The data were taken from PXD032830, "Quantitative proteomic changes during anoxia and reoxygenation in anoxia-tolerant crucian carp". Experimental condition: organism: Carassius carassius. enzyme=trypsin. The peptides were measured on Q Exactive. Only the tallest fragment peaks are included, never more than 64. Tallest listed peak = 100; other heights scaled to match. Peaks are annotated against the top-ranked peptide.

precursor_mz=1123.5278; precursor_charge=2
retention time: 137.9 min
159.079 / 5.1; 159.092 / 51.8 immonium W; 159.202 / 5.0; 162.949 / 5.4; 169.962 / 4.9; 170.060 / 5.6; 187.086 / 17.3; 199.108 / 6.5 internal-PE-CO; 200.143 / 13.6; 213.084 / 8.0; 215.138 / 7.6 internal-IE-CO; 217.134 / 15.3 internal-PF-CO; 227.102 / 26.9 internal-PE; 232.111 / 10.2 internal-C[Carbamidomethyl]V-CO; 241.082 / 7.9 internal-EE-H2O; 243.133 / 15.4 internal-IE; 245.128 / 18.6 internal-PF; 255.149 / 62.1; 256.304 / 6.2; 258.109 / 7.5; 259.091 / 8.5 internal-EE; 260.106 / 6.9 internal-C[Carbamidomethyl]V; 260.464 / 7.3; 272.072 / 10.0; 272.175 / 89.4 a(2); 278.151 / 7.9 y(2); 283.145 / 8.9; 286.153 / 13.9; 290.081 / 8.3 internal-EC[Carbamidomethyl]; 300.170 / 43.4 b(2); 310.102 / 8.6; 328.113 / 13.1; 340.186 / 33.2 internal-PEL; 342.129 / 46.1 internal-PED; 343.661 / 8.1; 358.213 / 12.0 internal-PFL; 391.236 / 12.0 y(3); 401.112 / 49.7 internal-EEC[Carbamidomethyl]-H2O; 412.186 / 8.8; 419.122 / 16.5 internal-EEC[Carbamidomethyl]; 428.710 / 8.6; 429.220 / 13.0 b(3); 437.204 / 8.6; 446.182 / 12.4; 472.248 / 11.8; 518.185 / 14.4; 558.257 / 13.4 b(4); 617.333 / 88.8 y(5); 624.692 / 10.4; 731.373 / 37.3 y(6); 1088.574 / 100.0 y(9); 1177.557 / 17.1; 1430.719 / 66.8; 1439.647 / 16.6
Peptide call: WIEEC[Carbamidomethyl]VPEDPFLNPELMK
Est. probability: 0.90
Elemental formula: C102H152N22O31S2
Theoretical neutral mass: 2245.0435 Da
Precursor error: -1.1 ppm
Matched intensity: 66%
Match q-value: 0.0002
Neutral mass: 2245.041 Da